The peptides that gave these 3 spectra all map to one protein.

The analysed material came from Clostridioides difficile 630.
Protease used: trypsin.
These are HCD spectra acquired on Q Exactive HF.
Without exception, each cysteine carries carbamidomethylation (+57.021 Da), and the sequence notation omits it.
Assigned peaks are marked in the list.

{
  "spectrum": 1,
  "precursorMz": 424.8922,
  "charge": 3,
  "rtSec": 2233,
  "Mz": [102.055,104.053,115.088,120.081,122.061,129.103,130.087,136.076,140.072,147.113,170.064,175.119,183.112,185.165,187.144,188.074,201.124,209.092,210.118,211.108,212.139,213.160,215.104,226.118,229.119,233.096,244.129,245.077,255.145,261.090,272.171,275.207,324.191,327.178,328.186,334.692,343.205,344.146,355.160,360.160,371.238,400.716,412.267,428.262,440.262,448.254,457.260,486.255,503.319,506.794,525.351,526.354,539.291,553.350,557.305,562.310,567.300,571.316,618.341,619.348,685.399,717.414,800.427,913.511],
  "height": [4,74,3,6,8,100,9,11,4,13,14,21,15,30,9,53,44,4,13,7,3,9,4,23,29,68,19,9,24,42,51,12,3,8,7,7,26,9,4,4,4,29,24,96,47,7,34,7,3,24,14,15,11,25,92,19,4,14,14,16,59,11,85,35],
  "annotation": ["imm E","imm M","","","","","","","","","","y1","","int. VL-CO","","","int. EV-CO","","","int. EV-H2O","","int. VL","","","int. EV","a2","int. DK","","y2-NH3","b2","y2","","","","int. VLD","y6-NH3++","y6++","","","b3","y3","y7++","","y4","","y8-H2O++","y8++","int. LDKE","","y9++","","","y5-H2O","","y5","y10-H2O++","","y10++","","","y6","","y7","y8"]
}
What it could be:
#1 MEVLDKEGVPR	secure, 99%

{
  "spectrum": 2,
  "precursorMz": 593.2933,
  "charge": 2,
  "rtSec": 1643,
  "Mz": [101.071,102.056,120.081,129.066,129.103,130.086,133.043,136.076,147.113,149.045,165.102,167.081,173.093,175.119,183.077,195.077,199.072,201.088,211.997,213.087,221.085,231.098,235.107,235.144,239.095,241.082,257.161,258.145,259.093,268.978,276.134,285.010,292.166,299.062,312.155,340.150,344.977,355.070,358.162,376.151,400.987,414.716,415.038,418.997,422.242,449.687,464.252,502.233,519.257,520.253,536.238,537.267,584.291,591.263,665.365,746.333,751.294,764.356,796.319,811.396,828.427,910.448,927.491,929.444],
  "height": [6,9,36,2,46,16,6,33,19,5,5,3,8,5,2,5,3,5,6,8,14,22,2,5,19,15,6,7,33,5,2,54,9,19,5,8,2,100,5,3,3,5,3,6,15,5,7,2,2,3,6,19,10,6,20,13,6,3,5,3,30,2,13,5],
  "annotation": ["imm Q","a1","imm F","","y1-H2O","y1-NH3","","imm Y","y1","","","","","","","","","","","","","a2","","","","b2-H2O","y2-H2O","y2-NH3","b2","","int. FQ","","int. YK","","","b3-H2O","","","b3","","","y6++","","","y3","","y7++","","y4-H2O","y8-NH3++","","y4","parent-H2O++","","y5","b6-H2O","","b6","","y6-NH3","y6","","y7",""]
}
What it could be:
#1 EEVYKDFQK	secure, 99%

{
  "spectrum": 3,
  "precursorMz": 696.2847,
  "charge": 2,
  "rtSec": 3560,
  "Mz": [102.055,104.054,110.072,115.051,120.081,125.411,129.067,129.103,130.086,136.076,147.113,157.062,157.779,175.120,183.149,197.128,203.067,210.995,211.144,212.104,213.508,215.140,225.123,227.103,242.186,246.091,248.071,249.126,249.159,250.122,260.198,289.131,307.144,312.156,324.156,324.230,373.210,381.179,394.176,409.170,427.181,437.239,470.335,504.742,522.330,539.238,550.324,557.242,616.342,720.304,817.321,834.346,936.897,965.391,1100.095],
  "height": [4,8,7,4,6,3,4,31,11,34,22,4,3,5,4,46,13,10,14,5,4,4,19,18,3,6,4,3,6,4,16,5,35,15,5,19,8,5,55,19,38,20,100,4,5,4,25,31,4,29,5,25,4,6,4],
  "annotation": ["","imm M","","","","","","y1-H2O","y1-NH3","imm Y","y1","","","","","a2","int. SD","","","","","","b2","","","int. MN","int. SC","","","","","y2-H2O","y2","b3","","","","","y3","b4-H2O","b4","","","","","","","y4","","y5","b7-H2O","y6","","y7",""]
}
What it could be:
#1 [-17.0265]-QISDMNYYSCK	secure, 99%

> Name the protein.
Lipoprotein (CD630_34640, Q180W3).

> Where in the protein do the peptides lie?
EEVYKDFQK (30-38), QISDMNYYSCK (39-49), MEVLDKEGVPR (174-184).

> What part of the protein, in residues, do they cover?
31 of 196 residues, which is 16%.